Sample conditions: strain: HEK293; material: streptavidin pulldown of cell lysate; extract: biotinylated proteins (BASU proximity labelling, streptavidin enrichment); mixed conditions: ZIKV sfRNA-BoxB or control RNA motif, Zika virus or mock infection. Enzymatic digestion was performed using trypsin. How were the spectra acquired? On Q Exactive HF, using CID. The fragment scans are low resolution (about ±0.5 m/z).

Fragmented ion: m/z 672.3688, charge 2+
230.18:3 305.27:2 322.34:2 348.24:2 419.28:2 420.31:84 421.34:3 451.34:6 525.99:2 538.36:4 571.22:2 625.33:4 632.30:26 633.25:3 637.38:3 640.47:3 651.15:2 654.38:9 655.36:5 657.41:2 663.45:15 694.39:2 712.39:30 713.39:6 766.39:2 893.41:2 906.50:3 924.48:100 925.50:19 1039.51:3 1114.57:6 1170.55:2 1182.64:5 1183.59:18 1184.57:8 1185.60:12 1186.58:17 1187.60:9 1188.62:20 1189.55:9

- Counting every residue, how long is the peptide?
  Its length is 7 residues.

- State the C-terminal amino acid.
  Lysine (K)

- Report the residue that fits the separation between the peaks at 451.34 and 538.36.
  gap=87.02; residue=serine (S); residue mass=87.03

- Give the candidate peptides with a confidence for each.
  [TMTpro]-DPDSSSK[TMTpro] (confident)

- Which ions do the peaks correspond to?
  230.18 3 none
305.27 2 none
322.34 2 none
348.24 2 none
419.28 2 none
420.31 84 b1
421.34 3 b1 iso1
451.34 6 y1
525.99 2 none
538.36 4 y2
571.22 2 none
625.33 4 y3
632.30 26 b3
633.25 3 b3 iso1
637.38 3 none
640.47 3 none
651.15 2 none
654.38 9 none
655.36 5 none
657.41 2 none
663.45 15 precursor-H2O^2+
694.39 2 y4-H2O
712.39 30 y4
713.39 6 y4 iso1
766.39 2 none
893.41 2 b6
906.50 3 y6-H2O
924.48 100 y6
925.50 19 y6 iso1
1039.51 3 none
1114.57 6 none
1170.55 2 none
1182.64 5 none
1183.59 18 none
1184.57 8 none
1185.60 12 none
1186.58 17 none
1187.60 9 none
1188.62 20 none
1189.55 9 none

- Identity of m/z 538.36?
  The ion y2 gives the peak at m/z 538.36; it corresponds to the last 2 residues (SK), charge 1+.

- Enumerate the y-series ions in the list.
  y1, y2, y3, y4 and y6.